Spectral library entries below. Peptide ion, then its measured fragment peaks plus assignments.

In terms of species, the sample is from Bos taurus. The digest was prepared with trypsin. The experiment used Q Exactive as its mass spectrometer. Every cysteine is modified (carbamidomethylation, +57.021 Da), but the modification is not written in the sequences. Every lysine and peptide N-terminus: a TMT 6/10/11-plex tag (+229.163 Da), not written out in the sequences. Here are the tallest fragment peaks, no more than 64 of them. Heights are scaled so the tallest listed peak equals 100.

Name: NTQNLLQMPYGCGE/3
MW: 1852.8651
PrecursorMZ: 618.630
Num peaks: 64
101.071 25 immonium Q
102.055 24 immonium E
104.053 10 immonium M
110.072 25
120.081 40
133.043 21 immonium C(cam)
136.076 46 immonium Y
148.060 44 y1
159.076 7
159.092 6
167.081 10
170.045 25
175.119 12
183.149 8
187.071 16 y2-H2O
190.064 7
201.033 8
205.082 35 y2
209.139 8
212.103 7
218.059 25
230.170 60 intact tag
233.128 52
242.149 11
248.181 23
261.123 23
287.163 6
317.202 10
318.145 26 int PYG
326.666 11
335.172 12
343.255 9
344.184 19
344.215 10 b1
365.112 10 y3
376.275 28
387.166 6
390.726 11
399.730 7
400.726 17
442.323 6
445.260 17 b2
450.179 9
462.288 15
478.175 7 int PYGC
490.319 9
547.340 16
573.318 41 b3
581.322 8
598.338 16
641.278 8
659.365 17 a4
662.366 17
682.249 19 y6
687.361 100 b4
697.406 10
708.361 12
772.452 13 a5
780.444 14
798.454 12
800.446 58 b5
911.536 8
913.529 24 b6
1041.589 19 b7
Conf.: confident

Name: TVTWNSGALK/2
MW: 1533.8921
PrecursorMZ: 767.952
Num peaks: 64
110.072 49
120.081 6
133.043 3
136.076 7
155.092 3
155.127 3
156.123 3
157.133 6
159.091 5 immonium W
173.150 6
175.119 10
175.156 10
186.153 5
188.160 9
223.155 3
229.166 3
230.170 100 intact tag
248.181 22
251.150 3
287.191 4
288.203 4
301.243 3
303.223 6 a1
317.202 3
331.217 19 b1
376.275 40 y1
386.258 3
402.292 6 a2
404.182 4
430.286 14 b2
447.311 3
456.800 4
473.333 6
487.310 3
489.360 8 y2
490.312 3
509.299 3
523.343 5
531.334 13 b3
560.399 5 y3
561.347 4
562.359 3
613.388 4
617.419 5 y4
652.387 6
674.443 4
704.453 6 y5
717.411 4 b4
735.926 8
745.377 3
745.941 3
758.951 5 p-H2O++
759.448 7 p-NH3++
818.494 8 y6
831.452 6 b5
834.470 3
835.469 3
975.512 3 b7
1004.572 5 y7
1046.549 4 b8
1105.619 7 y8
1204.691 3 y9
1377.776 8
1378.777 11
Conf.: confident